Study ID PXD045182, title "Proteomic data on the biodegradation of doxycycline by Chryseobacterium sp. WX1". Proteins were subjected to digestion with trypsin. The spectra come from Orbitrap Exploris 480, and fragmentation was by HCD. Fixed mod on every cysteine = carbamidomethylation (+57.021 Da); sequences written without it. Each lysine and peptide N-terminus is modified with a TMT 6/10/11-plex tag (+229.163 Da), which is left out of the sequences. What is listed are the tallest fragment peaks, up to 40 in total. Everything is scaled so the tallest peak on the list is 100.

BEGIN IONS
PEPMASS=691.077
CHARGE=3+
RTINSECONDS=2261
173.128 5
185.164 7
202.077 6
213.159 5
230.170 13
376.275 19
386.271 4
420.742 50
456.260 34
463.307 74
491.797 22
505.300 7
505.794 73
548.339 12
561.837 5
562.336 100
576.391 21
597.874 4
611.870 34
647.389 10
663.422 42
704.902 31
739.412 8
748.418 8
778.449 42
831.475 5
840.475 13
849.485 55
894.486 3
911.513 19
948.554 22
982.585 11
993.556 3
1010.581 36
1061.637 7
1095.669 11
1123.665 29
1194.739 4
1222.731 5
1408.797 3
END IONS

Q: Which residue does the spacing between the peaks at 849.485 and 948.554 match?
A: With a residue mass of 99.068, valine (V) matches the gap of 99.069.

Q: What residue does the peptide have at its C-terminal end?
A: K, lysine.

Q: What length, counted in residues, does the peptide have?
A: 15 amino acid residues.

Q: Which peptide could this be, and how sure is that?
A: RPELDAVLVADSISK
Probability: 0.99

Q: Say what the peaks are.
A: 376.275 y1 | 463.307 y2 | 576.391 y3 | 663.422 y4 | 778.449 y5 | 849.485 y6 | 948.554 y7 | 1061.637 y8 | 386.271 b1 | 840.475 b5 | 420.742 b5^2+ | 911.513 b6 | 456.260 b6^2+ | 1010.581 b7 | 505.794 b7^2+ | 1123.665 b8 | 562.336 b8^2+ | 1222.731 b9 | 611.870 b9^2+ | 647.389 b10^2+ | 1408.797 b11 | 704.902 b11^2+ | 748.418 b12^2+ | 831.475 y6-H2O | 894.486 b6-NH3 | 993.556 b7-NH3 | 739.412 b12-H2O^2+ | 982.585 a7 | 1095.669 a8 | 1194.739 a9 | 185.164 VL-CO internal | 213.159 VL internal | 230.170 tag ion